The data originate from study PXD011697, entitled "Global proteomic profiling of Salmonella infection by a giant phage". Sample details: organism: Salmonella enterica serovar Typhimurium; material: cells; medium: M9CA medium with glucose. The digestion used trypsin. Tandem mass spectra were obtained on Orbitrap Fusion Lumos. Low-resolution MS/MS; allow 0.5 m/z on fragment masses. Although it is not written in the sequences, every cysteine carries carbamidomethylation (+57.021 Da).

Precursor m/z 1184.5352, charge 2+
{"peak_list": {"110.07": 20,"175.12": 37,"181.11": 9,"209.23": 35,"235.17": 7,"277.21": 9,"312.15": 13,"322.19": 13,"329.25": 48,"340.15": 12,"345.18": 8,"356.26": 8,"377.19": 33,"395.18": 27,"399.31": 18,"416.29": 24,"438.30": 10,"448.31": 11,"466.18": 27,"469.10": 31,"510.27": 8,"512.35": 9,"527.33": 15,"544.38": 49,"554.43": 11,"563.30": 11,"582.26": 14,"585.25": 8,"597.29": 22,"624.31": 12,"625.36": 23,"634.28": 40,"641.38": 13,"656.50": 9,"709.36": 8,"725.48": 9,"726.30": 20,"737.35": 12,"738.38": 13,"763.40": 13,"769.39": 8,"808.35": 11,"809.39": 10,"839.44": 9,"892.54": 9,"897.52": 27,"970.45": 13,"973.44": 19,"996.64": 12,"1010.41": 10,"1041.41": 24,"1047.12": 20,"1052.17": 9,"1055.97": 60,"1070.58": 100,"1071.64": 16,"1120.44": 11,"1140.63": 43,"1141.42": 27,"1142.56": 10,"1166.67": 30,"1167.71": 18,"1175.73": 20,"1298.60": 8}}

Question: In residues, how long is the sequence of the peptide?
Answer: The peptide is 21 residues long.

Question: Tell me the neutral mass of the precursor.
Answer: 2367.056 Da, found by subtracting 1.00728 from the m/z and multiplying the difference by 2.

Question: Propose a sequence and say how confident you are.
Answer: CPHAMEICNNAPPLEAFSPGR, 0.99

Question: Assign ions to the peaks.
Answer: 110.07 -> imm H, 175.12 -> y1, 312.15 -> y3-NH3, 329.25 -> y3, 377.19 -> b3-H2O, 395.18 -> b3, 399.31 -> y4-NH3, 416.29 -> y4, 438.30 -> a4, 466.18 -> b4, 563.30 -> y5, 597.29 -> b5, 634.28 -> y6, 726.30 -> b6, 763.40 -> y7, 839.44 -> b7, 973.44 -> y9, 1055.97 -> y19^2+, 1070.58 -> y10, 1071.64 -> y10 isotope, 1175.73 -> precursor-H2O^2+, 1298.60 -> b11